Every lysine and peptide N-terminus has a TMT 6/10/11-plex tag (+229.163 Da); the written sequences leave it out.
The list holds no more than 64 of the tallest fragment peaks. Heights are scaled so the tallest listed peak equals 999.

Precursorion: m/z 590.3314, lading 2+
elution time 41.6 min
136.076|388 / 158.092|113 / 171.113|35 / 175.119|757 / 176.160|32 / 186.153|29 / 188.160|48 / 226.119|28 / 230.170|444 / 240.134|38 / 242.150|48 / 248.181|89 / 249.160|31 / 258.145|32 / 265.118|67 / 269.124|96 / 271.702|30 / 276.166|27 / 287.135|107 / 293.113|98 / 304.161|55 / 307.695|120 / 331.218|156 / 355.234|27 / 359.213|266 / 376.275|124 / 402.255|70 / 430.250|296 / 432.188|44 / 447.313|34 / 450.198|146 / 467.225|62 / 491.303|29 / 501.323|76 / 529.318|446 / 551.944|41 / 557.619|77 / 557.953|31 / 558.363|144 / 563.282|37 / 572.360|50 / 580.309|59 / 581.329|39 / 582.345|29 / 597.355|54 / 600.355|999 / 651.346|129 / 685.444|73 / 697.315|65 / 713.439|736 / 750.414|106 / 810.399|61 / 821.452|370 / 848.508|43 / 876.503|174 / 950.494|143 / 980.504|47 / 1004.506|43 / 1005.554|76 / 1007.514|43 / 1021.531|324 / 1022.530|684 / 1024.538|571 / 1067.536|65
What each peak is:
- y1 +R, 175.119
- y2 +E, 304.161
- y3 +Y, 467.225
- y4 +L, 580.309
- y5 +A, 651.346
- y6 +V, 750.414
- y7 +A, 821.452
- b1 +E, 359.213
- b2 +A, 430.250
- b3 +V, 529.318
- b4 +A, 600.355
- b5 +L, 713.439
- b6 +Y, 876.503
- b7 +E, 1005.554
- y1-NH3, 158.092
- y2-NH3, 287.135
- y3-NH3, 450.198
- y4-NH3, 563.282
- b4-H2O, 582.345
- a1, 331.218
- a2, 402.255
- a3, 501.323
- a4, 572.360
- a5, 685.444
- a6, 848.508
- precursor-H2O²⁺, 581.329
- internal AV, 171.113
- internal AVA, 242.150
- internal YE-CO, 265.118
- internal YE, 293.113
- internal AVAL, 355.234
- imm Y, 136.076
- tag ion, 230.170
Candidate peptides:
* EAVALYER (prob. 0.99)
Modifications: only the fixed ones | Chemical formula: C50[13C]4H87N12[15N]O16 | Calculated mass: 1178.6498 Da | Bonds covered: 7 of 7 | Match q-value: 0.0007 | Neutral mass: 1178.648 Da | Residues the ladder does not order: none

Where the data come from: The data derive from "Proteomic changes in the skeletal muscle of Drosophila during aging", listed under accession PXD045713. The sample derives from Drosophila melanogaster. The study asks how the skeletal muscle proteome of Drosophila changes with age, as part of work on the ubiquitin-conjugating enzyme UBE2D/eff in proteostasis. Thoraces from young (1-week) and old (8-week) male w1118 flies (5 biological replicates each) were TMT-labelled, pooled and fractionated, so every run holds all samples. Sample details: run type: fraction series; strain: w1118; material: thorax (skeletal muscle), male; mixed conditions: age 1 week and 8 weeks; fraction: 7. Enzyme used for proteolysis: trypsin. Peptides were fragmented with HCD and the spectra were recorded on Orbitrap Fusion.